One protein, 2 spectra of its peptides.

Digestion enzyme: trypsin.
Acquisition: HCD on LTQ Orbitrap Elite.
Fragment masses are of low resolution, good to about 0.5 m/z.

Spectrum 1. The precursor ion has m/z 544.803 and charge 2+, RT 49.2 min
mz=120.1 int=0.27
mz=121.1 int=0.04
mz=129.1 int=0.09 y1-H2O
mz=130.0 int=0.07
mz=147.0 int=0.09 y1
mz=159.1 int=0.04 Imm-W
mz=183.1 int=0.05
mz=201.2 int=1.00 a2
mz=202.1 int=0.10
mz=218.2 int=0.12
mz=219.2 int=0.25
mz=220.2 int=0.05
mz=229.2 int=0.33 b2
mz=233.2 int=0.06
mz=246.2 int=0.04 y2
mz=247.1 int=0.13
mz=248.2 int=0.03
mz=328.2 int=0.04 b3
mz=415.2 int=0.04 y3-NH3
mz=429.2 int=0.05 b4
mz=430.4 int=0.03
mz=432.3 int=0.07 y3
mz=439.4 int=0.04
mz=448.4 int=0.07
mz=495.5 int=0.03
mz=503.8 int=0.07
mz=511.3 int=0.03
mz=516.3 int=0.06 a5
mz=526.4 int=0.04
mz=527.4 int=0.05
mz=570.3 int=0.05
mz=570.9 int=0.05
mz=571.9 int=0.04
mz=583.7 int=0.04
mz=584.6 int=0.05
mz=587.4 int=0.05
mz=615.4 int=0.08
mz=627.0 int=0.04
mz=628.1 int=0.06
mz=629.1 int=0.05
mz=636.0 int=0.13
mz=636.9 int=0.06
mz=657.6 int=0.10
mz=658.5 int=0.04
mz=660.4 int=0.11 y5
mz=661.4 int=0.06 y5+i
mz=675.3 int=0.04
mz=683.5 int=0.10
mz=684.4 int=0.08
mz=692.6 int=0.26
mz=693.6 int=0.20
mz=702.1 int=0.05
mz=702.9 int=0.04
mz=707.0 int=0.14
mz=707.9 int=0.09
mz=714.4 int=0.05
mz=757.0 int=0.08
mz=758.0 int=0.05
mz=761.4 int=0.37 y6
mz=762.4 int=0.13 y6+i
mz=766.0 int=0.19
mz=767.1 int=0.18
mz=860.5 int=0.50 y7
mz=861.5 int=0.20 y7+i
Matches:
  DIVTDLWVK | 0.99

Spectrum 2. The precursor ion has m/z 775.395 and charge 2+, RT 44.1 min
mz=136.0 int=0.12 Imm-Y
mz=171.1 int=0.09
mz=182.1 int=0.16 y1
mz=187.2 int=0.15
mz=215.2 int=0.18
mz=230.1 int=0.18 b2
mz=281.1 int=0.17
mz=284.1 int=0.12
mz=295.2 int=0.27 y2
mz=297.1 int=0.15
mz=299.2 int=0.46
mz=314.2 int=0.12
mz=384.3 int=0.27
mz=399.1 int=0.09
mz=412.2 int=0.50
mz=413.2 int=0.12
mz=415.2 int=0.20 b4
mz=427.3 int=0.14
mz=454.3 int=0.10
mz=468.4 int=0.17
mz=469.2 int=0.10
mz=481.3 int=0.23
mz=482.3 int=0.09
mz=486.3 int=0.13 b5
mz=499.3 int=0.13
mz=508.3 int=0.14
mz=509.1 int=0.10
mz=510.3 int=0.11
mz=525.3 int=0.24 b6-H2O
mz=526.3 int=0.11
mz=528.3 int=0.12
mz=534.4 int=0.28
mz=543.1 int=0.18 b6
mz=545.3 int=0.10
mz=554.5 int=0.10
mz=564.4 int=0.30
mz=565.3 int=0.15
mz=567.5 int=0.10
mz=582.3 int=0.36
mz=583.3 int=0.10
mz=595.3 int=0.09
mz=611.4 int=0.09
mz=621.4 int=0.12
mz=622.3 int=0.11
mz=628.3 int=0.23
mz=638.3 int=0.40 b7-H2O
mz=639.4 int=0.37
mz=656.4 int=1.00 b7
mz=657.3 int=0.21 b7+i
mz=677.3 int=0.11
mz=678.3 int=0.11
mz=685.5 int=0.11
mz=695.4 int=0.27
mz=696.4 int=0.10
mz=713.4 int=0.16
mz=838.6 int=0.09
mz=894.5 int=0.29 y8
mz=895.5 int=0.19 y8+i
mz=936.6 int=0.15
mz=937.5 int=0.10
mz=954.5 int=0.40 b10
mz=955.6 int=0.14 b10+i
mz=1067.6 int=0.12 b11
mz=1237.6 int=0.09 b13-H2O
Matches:
  TQGQAGIPSNISTLY | 0.99

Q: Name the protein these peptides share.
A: Peptidase C39-like domain-containing protein (Ccel_2796, B8I7M2, Ruminiclostridium cellulolyticum).

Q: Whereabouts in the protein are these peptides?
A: TQGQAGIPSNISTLY (260-274), DIVTDLWVK (299-307).

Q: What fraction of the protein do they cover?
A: Coverage by residue: 24 of 403 (6%).